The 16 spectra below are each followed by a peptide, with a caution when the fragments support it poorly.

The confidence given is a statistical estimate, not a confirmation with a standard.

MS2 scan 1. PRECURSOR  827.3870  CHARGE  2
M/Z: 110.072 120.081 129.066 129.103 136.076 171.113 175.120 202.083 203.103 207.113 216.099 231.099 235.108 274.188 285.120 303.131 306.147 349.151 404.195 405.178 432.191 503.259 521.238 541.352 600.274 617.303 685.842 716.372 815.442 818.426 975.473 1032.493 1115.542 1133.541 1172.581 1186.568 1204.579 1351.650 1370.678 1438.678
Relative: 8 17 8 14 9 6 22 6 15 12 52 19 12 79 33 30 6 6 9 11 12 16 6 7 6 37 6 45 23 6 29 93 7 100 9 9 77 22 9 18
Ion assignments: y1 +R = 175.12 | y2 +V = 274.19 | y5 +GGD = 503.26 | y6 +N = 617.30 | y7 +V = 716.37 | y8 +V = 815.44 | y9 +C[+57.0215] = 975.47 | y10 +G = 1032.49 | y11 +T = 1133.54 | y12 +A = 1204.58 | y13 +F = 1351.65 | y14 +S = 1438.68 | b2 +TN = 216.10 | b3 +S = 303.13 | b5 +FA = 521.24 | y6-NH3 = 600.27 | y12-H2O = 1186.57 | b3-H2O = 285.12 | b4-H2O = 432.19 | int. NS = 202.08 | int. SF-CO = 207.11 | int. SF = 235.11 | int. SFA = 306.15 | int. NSF = 349.15 | immonium F = 120.08
Putative IDs:
1. TNSFATGC[+57.0215]VVNGGDVR - 0.99
Cleavages seen: 12 of 15
Source protein: Laminin subunit alpha-3 (LAMA3, Q16787)
Observed mass: 1652.759 Da
Cleavage: one end was not made by the enzyme

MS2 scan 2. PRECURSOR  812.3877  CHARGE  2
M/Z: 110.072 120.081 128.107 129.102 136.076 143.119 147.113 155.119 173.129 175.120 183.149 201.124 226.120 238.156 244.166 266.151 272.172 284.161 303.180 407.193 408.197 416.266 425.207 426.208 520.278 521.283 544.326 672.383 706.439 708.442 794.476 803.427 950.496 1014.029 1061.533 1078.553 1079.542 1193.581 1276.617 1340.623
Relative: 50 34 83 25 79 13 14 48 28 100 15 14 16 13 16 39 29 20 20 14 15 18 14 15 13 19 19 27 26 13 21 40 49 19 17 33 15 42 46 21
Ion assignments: y1 +R = 175.12 | y2 +Q = 303.18 | y3 +L = 416.27 | y4 +Q = 544.33 | y5 +Q = 672.38 | y6 +M = 803.43 | y7 +F = 950.50 | y8 +Q = 1078.55 | y9 +D = 1193.58 | y10 +M[+15.9949] = 1340.62 | b2 +[+42.0106]-IQ = 284.16 | y8-NH3 = 1061.53 | y10-CH4SO = 1276.62 | b2-H2O = 266.15 | a1 = 128.11 | immonium F = 120.08
Putative IDs:
1. [+42.0106]-IQM[+15.9949]DQFMQQLQR - 0.85
2. anything else - 0.15
Cleavages seen: 10 of 11
Source protein: Laminin subunit gamma-2 (LAMC2, Q13753)
Observed mass: 1622.761 Da

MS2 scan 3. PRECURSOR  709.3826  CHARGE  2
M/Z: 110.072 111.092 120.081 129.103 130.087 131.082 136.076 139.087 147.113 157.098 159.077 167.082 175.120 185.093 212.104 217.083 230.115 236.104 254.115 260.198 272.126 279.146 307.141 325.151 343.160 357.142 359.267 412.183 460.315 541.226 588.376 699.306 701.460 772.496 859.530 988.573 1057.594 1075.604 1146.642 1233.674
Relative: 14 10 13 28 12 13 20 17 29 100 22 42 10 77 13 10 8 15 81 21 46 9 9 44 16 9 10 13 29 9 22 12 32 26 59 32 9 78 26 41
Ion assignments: y1 +K = 147.11 | y2 +I = 260.20 | y3 +V = 359.27 | y4 +T = 460.32 | y5 +Q = 588.38 | y6 +L = 701.46 | y7 +A = 772.50 | y8 +S = 859.53 | y9 +E = 988.57 | y10 +S = 1075.60 | y11 +A = 1146.64 | y12 +S = 1233.67 | b2 +[+42.0106]-AA = 185.09 | b3 +S = 272.13 | b4 +A = 343.16 | y1-H2O = 129.10 | y1-NH3 = 130.09 | y10-H2O = 1057.59 | b2-H2O = 167.08 | b3-H2O = 254.12 | b4-H2O = 325.15 | b5-H2O = 412.18 | b6-H2O = 541.23 | a2 = 157.10 | int. AS-CO = 131.08 | int. AS = 159.08 | int. QT-H2O = 212.10 | int. SE = 217.08 | int. QT = 230.12
Putative IDs:
1. [+42.0106]-AASASESALQTVIK - 0.85
2. anything else - 0.15
Cleavages seen: 12 of 13
Source protein: Laminin subunit alpha-3 (LAMA3, Q16787)
Observed mass: 1416.751 Da

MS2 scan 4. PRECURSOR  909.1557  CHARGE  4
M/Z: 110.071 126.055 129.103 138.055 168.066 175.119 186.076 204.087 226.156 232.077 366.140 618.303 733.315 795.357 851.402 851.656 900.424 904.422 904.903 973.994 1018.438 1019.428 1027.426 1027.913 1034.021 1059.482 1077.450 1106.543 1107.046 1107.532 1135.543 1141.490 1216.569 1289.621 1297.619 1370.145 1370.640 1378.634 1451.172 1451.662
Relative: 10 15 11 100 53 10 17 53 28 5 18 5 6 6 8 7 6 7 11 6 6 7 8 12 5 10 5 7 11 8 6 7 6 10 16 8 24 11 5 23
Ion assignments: y1 +R = 175.12 | y9 = 1019.43 | y17^2 = 1027.91 | y18^2 +V = 1077.45 | y19^2 +Q = 1141.49 | b2 +C[+57.0215]A = 232.08 | b28^2 = 1451.66 | b14-H2O^2 = 618.30 | p-NH3^4 = 904.90 | immonium H = 110.07
Putative IDs:
1. C[+57.0215]APKPGASAGPSTAVQVHDVC[+57.0215]VC[+57.0215]QHN[+0.9840]TAGPNC[+57.0215]ER - 0.20
2. C[+57.0215]APKPGASAGPSTAVQVHDVC[+57.0215]VC[+57.0215]QHNTAGPN[+0.9840]C[+57.0215]ER - 0.15
3. C[+57.0215]APKPGASAGPSTAVQVHDVC[+57.0215]VC[+57.0215]Q[+0.9840]HNTAGPNC[+57.0215]ER - 0.15
4. anything else - 0.50
Too few site-determining ions to place the modification firmly.
Observed mass: 3632.594 Da

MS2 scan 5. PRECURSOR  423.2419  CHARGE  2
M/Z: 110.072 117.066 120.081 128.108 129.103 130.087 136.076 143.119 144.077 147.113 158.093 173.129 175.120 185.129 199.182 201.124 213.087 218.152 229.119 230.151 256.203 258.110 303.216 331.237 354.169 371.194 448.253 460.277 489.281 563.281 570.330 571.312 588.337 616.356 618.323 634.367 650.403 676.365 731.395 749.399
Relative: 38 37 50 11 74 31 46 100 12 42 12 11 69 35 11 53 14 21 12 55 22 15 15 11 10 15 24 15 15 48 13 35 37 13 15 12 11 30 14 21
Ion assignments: y1 +K = 147.11 | y3 +AL = 331.24 | y4 +E = 460.28 | y5 +Q = 588.34 | y1-H2O = 129.10 | y1-NH3 = 130.09 | y5-H2O = 570.33 | y5-NH3 = 571.31 | a2 = 230.15
Putative IDs:
1. [+42.0106]-SKQEALK - 0.80
2. anything else - 0.20
Observed mass: 844.469 Da

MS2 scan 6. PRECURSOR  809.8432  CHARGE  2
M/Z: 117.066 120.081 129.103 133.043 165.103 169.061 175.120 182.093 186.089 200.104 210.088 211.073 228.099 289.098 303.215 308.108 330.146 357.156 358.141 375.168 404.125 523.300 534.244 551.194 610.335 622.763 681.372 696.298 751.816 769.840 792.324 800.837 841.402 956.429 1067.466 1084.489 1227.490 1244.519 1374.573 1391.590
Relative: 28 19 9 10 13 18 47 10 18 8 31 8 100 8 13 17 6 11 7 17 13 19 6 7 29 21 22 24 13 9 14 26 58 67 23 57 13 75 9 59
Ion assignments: y1 +R = 175.12 | y2 +K = 303.22 | y4 +GY = 523.30 | y5 +S = 610.34 | y6 +A = 681.37 | y7 +C[+57.0215] = 841.40 | y8 +D = 956.43 | y9 +Q = 1084.49 | y10 +C[+57.0215] = 1244.52 | y10^2 = 622.76 | y11 +F = 1391.59 | y11^2 = 696.30 | b2 +[+42.0106]-GQ = 228.10 | b3 +F = 375.17 | y9-NH3 = 1067.47 | y10-NH3 = 1227.49 | y11-NH3 = 1374.57 | y12-NH3^2 = 751.82 | b2-H2O = 210.09 | b2-NH3 = 211.07 | b3-H2O = 357.16 | b3-NH3 = 358.14 | a2 = 200.10 | p-H2O^2 = 800.84 | int. C[+57.0215]Q = 289.10 | int. FC[+57.0215] = 308.11 | int. C[+57.0215]QD = 404.13 | int. FC[+57.0215]QD = 551.19 | immonium F = 120.08 | immonium C(cam) = 133.04
Putative IDs:
1. [+42.0106]-GQFC[+57.0215]QDC[+57.0215]ASGYKR - 0.70
2. anything else - 0.30
Observed mass: 1617.672 Da

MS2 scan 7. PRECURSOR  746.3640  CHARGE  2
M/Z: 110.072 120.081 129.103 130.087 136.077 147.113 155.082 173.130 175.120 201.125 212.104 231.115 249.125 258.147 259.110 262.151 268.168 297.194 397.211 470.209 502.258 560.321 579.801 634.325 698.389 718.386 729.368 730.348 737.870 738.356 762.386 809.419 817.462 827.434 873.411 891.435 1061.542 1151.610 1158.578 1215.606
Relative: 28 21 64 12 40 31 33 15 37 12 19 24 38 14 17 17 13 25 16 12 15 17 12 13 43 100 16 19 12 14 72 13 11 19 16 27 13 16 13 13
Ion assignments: y1 +K = 147.11 | y7 = 762.39 | y8 +E = 891.44 | y10 +GI = 1061.54 | y11 +P = 1158.58 | y11^2 = 579.80 | y12 +G = 1215.61 | b7 = 730.35 | y1-H2O = 129.10 | y1-NH3 = 130.09 | y7-CH4SO = 698.39 | y8-CH4SO = 827.43 | y8-H2O = 873.41 | y12-CH4SO = 1151.61 | b2-H2O = 259.11 | b5-H2O = 470.21 | a2 = 249.13 | int. GPG = 212.10 | int. PGI = 268.17 | int. PGIE = 397.21 | immonium Y = 136.08
Putative IDs:
1. [+42.0106]-AYGPGIEPTGNM[+15.9949]VK - 0.30
2. anything else - 0.70
Observed mass: 1490.713 Da

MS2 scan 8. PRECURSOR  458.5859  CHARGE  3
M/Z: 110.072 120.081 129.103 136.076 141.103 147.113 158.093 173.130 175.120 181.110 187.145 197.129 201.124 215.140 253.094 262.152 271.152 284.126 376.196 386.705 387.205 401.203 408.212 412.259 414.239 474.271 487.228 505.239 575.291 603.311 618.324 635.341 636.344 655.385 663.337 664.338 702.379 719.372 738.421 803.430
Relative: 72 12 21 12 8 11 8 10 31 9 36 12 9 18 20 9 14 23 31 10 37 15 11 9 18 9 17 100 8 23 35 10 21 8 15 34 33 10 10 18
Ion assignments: y1 +R = 175.12 | y2 +S = 262.15 | y3 +N = 376.20 | y4 +E = 505.24 | y5 +I = 618.32 | y6 +T = 719.37 | b3 +DK[+57.0215]I = 414.24 | b6 +LGA = 655.39 | y1-NH3 = 158.09 | y4-H2O = 487.23 | y7-H2O^2 = 386.71 | b2-NH3 = 284.13 | b7-H2O = 738.42
Putative IDs:
1. DK[+57.0215]ILGATIENSR - 0.50
2. [+57.0215]-DKILGATIENSR - 0.20
3. anything else - 0.30
Too few site-determining ions to place the modification firmly.
Observed mass: 1372.736 Da

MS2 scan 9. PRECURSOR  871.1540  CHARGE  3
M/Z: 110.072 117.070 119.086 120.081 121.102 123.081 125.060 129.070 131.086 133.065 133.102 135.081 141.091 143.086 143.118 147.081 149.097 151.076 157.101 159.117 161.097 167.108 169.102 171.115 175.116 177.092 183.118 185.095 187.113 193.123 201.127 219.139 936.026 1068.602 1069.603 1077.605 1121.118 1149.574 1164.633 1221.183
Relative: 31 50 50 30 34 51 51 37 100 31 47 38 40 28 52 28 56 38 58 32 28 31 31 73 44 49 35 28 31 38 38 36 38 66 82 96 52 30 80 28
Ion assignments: y1 +R = 175.12 | y17^2 = 936.03 | y20^2 +P[+15.9949]AV = 1077.61 | y21^2 +S = 1121.12 | y22^2 +S = 1164.63 | y23^2 +L = 1221.18 | b2 +AV = 171.12 | y20-H2O^2 = 1068.60 | a2 = 143.12
Putative IDs:
1. AVLSSP[+15.9949]AVTEQEVAQVASAILSLRR - 0.35
2. anything else - 0.65
Observed mass: 2610.440 Da

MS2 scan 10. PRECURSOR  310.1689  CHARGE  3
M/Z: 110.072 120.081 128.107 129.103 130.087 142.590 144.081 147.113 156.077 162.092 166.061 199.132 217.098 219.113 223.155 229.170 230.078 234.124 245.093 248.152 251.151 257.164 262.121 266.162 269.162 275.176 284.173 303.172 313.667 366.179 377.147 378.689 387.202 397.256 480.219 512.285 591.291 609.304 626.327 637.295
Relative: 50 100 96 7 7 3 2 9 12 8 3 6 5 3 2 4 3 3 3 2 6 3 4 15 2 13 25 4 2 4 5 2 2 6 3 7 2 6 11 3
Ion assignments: y1 +K = 147.11 | y2 +H = 284.17 | y2^2 = 142.59 | y3 +I = 397.26 | y3^2 = 199.13 | y4 +D = 512.29 | y5 +N = 626.33 | y5^2 = 313.67 | y6^2 +F = 387.20 | b2 +[+42.0106]-LF = 303.17 | y1-H2O = 129.10 | y1-NH3 = 130.09 | y2-H2O = 266.16 | y5-NH3 = 609.30 | y6-NH3^2 = 378.69 | a1 = 128.11 | a2 = 275.18 | int. IH-CO = 223.16 | int. ND = 230.08 | int. FN-CO = 234.12 | int. IH = 251.15 | int. FN = 262.12 | int. DIH = 366.18 | int. FND = 377.15 | int. NDIH = 480.22 | immonium H = 110.07 | immonium F = 120.08
Putative IDs:
1. [+42.0106]-LFNDIHK - 0.90
Cleavages seen: 6 of 6
Source protein: CCN family member 1 (CCN1, O00622)
Observed mass: 927.485 Da

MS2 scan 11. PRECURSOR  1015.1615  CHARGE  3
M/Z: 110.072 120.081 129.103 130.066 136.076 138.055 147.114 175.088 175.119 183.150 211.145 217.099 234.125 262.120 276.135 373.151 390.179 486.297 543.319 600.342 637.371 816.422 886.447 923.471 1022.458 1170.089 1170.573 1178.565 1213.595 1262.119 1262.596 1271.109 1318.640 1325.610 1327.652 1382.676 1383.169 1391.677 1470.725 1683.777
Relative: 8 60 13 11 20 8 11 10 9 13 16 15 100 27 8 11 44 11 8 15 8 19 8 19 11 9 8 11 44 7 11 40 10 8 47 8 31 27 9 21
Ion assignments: none made
Putative IDs: none found
Observed mass: 3042.463 Da

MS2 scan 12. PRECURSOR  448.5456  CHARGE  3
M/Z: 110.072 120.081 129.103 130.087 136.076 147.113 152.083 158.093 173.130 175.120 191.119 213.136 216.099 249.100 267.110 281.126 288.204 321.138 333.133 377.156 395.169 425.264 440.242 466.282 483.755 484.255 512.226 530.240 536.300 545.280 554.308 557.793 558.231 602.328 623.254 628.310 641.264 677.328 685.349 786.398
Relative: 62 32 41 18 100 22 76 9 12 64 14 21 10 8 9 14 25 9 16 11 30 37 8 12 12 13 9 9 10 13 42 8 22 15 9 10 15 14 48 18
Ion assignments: y1 +R = 175.12 | y2 +I = 288.20 | y3 +H = 425.26 | y3^2 = 213.14 | y4 +E = 554.31 | y5 +M = 685.35 | y6 +T = 786.40 | b2 +[+42.0106]-HT = 281.13 | b3 +N = 395.17 | b4 +Y = 558.23 | y1-NH3 = 158.09 | y4-H2O = 536.30 | b3-H2O = 377.16 | b5-H2O^2 = 321.14 | a1 = 152.08 | a4 = 530.24 | int. TN = 216.10 | int. EH-H2O = 249.10 | int. EH = 267.11 | immonium H = 110.07 | immonium Y = 136.08
Putative IDs:
1. [+42.0106]-HTNYTMEHIR - 0.80
2. anything else - 0.20
Observed mass: 1342.615 Da

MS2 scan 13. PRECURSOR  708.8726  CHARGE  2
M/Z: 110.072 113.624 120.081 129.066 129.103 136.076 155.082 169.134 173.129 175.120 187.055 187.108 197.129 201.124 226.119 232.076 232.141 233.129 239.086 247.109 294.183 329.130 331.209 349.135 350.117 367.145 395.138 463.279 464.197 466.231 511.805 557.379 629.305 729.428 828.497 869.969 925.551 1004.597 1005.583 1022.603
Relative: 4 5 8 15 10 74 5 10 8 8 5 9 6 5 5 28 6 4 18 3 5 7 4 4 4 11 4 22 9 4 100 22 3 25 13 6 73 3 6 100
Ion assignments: y1 +R = 175.12 | y2 +G = 232.14 | y3 +V = 331.21 | y5 +LL = 557.38 | y7 +GD = 729.43 | y8 +V = 828.50 | y9 +P = 925.55 | y9^2 = 463.28 | y10 +P = 1022.60 | y10^2 = 511.81 | b2 +GA = 129.07 | b3 +C = 232.08 | b4 +Y = 395.14 | y10-H2O = 1004.60 | y10-NH3 = 1005.58 | a4 = 367.15 | int. PV-CO = 169.13 | int. PV = 197.13 | int. PPV = 294.18 | int. PPVGD = 466.23 | immonium Y = 136.08
Putative IDs:
1. GACYPPVGDLLVGR - 0.99
Cleavages seen: 10 of 13
Source protein: Laminin subunit beta-3 (LAMB3, Q13751)
Observed mass: 1415.731 Da

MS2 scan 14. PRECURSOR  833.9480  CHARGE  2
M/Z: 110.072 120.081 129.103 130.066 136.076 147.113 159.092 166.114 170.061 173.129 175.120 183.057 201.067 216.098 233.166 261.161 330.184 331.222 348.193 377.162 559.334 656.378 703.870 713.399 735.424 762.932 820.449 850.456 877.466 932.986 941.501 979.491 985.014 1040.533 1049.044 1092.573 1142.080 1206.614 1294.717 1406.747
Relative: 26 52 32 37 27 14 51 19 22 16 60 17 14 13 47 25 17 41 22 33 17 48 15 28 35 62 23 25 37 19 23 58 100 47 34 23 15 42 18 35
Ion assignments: y1 +R = 175.12 | y6 = 735.42 | y7 +D = 850.46 | y8 +E = 979.49 | y9 +I = 1092.57 | y10 +N = 1206.61 | y12 +SL = 1406.75 | y12^2 = 703.87 | b2 +FI = 261.16 | b3 +S = 348.19 | b3-H2O = 330.18 | a2 = 233.17 | immonium F = 120.08
Putative IDs:
1. FISLNIEDGKLM[+31.9898]VR - 0.85
2. anything else - 0.15
Cleavages seen: 8 of 13
Source protein: Laminin subunit alpha-3 (LAMA3, Q16787)
Observed mass: 1665.881 Da

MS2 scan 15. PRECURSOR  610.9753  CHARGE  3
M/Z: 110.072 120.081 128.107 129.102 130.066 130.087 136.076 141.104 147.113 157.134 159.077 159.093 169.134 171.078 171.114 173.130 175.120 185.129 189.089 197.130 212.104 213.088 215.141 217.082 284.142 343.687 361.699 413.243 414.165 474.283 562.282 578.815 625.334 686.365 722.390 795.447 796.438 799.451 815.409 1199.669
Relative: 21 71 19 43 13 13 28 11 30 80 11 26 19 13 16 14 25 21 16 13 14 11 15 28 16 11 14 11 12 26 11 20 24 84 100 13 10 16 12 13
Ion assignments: y1 +K = 147.11 | y5 = 625.33 | y6 +P = 722.39 | y6^2 = 361.70 | b3 +[+42.0106]-LKE = 413.24 | y1-H2O = 129.10 | y1-NH3 = 130.09 | a1 = 128.11 | int. PNSD = 414.17 | immonium F = 120.08 | immonium W = 159.09
Putative IDs:
1. [+42.0106]-LKEPWPNSDPPFSFK - 0.40
2. anything else - 0.60
Observed mass: 1829.904 Da

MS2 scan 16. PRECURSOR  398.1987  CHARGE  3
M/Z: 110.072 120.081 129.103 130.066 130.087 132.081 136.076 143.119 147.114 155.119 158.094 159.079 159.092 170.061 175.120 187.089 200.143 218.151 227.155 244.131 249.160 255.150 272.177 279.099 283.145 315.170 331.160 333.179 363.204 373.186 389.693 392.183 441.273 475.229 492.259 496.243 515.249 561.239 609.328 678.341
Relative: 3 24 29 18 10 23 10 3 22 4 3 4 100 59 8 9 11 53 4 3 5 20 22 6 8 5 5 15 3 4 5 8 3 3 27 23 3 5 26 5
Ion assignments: y1 +R = 175.12 | y4 +FT[-18.0106]S = 492.26 | y5 +W = 678.34 | y8^2 +AEA = 475.23 | b2 +KD = 244.13 | b3 +A = 315.17 | b5 +EA = 515.25 | y1-NH3 = 158.09 | y5-NH3^2 = 331.16 | immonium F = 120.08 | immonium W = 159.09
Putative IDs:
1. KDAEAWFT[-18.0106]SR - 0.30
2. KDAEAWFTS[-18.0106]R - 0.25
3. anything else - 0.45
Too few site-determining ions to place the modification firmly.
Observed mass: 1191.574 Da

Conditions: The sample comes from Homo sapiens. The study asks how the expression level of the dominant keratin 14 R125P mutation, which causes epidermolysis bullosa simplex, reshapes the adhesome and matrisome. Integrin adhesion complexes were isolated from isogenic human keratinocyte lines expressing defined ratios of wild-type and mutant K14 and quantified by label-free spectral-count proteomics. The digesting enzyme was trypsin. Analysis was carried out on Q Exactive HF.